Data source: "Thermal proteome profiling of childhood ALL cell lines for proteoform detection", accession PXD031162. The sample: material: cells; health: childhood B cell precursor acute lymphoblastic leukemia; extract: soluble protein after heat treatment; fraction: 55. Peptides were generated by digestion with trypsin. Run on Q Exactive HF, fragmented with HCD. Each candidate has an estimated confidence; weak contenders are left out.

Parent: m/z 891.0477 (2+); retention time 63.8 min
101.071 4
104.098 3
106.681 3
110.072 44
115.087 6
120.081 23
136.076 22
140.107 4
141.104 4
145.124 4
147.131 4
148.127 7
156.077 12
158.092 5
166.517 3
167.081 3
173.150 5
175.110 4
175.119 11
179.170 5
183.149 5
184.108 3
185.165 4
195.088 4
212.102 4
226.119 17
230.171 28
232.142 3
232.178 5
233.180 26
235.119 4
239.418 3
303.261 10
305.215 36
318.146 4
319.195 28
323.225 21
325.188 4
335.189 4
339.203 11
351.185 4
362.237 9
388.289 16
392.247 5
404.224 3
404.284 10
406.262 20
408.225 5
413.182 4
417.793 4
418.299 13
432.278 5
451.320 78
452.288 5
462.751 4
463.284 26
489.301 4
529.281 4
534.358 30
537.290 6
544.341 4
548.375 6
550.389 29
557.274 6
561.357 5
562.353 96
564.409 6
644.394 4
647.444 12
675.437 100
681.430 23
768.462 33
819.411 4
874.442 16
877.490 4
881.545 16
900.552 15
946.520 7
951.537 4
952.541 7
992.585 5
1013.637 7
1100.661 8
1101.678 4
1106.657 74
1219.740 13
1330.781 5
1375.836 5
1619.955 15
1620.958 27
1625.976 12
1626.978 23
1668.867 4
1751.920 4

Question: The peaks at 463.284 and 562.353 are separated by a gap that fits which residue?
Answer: A residue mass of 99.068, that of valine (V), matches the observed gap of 99.069.

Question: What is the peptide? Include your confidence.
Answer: [+304.2071]-TGVLPQLSMVK[+304.2071]
Chance of being right: 99%

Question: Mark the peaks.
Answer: 101.071 immonium Q; 226.119 int(PQ); 305.215 tag ion; 318.146 int(SMV); 339.203 int(LPQ); 406.262 b1; 451.320 y1; 452.288 int(LPQL); 463.284 b2; 534.358 a3; 544.341 b3-18; 550.389 y2; 557.274 int(PQLSM); 562.353 b3; 647.444 a4; 675.437 b4; 681.430 y3; 768.462 y4; 881.545 y5; 900.552 b6; 992.585 y6-17; 1013.637 b7; 1100.661 b8; 1106.657 y7; 1219.740 y8; 1330.781 b10; 1375.836 y10

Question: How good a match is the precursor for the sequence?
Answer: The m/z should be 891.0462 in theory, so the error is +1.7 ppm.

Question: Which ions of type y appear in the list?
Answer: y1, y2, y3, y4, y5, y7, y8 and y10.

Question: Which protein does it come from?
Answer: DNA replication licensing factor MCM2 (MCM2, P49736), residues 316 to 326.

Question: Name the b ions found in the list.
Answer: b1, b2, b3, b4, b6, b7, b8 and b10.